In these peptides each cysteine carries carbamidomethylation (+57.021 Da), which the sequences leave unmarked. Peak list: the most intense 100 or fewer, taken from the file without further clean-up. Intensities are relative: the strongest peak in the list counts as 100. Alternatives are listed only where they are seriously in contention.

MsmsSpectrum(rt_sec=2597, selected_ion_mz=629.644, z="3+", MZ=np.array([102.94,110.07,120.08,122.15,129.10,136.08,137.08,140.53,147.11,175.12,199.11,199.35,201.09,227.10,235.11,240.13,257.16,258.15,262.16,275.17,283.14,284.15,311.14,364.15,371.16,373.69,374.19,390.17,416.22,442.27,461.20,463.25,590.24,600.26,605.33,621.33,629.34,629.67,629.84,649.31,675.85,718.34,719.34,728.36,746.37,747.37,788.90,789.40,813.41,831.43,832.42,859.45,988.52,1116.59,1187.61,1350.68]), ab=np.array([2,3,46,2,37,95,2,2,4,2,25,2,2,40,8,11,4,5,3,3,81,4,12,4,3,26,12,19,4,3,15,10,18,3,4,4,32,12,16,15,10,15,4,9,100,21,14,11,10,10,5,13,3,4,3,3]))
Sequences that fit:
1. YFPEYAEKIPGESTQK, high
Modifications: none
Elemental formula: C87H127N19O28
Share of listed intensity explained: 84%
Bonds covered: 9 of 15
Neutral mass: 1885.910 Da
Assigned peaks: {"147.11": "y1", "275.17": "y2", "463.25": "y4", "649.31": "y6", "746.37": "y7", "373.69": "y7^2+", "859.45": "y8", "1116.59": "y10", "1350.68": "y12", "675.85": "y12^2+", "788.90": "y14^2+", "311.14": "b2", "129.10": "y1-H2O", "257.16": "y2-H2O", "258.15": "y2-NH3", "728.36": "y7-H2O", "283.14": "a2", "199.11": "PE-CO internal", "227.10": "PE internal", "235.11": "YA internal", "364.15": "EYA internal", "371.16": "PGES internal", "390.17": "PEY internal", "442.27": "AEKI internal", "461.20": "PEYA internal", "590.24": "PEYAE internal", "600.26": "PGESTQ internal", "718.34": "PEYAEK internal", "120.08": "immonium F", "136.08": "immonium Y", "137.08": "immonium Y isotope", "284.15": "a2 isotope", "374.19": "y7^2+ isotope", "719.34": "PEYAEK internal isotope", "747.37": "y7 isotope", "789.40": "y14^2+ isotope"}

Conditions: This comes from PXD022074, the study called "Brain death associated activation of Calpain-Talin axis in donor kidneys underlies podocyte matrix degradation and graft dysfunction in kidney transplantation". Origin (species): Homo sapiens. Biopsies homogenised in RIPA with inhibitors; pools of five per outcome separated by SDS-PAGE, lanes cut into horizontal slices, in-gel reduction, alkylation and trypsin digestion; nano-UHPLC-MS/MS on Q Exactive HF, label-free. Conditions of this sample: run type: fraction series; material: kidney cortex biopsy, pooled; fraction: gel slice 17. Protease used: trypsin. Spectra from Q Exactive HF.